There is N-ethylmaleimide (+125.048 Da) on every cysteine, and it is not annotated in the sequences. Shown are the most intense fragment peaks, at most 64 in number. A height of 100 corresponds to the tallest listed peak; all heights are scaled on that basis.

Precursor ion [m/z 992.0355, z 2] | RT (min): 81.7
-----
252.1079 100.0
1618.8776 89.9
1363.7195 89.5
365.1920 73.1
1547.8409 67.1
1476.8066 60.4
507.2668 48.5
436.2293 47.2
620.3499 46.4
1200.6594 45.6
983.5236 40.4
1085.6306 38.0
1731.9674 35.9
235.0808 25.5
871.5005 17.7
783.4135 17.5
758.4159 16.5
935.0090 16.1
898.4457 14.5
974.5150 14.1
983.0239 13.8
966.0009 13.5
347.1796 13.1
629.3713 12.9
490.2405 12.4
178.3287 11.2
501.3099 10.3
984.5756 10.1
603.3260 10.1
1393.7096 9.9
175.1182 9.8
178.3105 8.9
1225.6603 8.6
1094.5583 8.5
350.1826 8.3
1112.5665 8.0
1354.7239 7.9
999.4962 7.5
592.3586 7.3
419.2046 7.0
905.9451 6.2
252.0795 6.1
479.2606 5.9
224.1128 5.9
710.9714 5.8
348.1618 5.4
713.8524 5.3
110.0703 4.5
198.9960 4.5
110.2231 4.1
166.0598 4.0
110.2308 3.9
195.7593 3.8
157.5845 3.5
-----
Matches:
1. NHLAALYDTLLEQNLVR [99%]
PTMs: none | Elemental formula: C88H143N25O27 | Precursor error: -1.0 ppm | Explained intensity: 89% | Backbone bonds with an ion: 14 of 16 | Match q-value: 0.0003 | Neutral mass: 1982.056 Da | Order not shown by the fragments: N14-V16
Marked peaks: 175.1182 (y1); 501.3099 (y4); 629.3713 (y5); 758.4159 (y6); 871.5005 (y7); 984.5756 (y8); 1085.6306 (y9); 1200.6594 (y10); 1363.7195 (y11); 1476.8066 (y12); 1547.8409 (y13); 1618.8776 (y14); 1731.9674 (y15); 935.0090 (y16++); 252.1079 (b2); 365.1920 (b3); 436.2293 (b4); 507.2668 (b5); 620.3499 (b6); 783.4135 (b7); 898.4457 (b8); 999.4962 (b9); 1112.5665 (b10); 1225.6603 (b11); 235.0808 (b2-NH3); 347.1796 (b3-H2O); 348.1618 (b3-NH3); 419.2046 (b4-NH3); 490.2405 (b5-NH3); 603.3260 (b6-NH3); 1094.5583 (b10-H2O); 224.1128 (a2); 592.3586 (a6); 983.0239 (prec-H2O++); 983.5236 (prec-NH3++); 110.0703 (Imm-H)

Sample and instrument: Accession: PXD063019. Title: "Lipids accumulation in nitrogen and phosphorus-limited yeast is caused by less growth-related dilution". Species in the dataset: Yarrowia lipolytica and Rhodotorula toruloides. Sample details: strain: IFO0880; material: cells; method: label-free data-dependent acquisition, Orbitrap Fusion Lumos. The sample was digested using trypsin. Fragmented by HCD.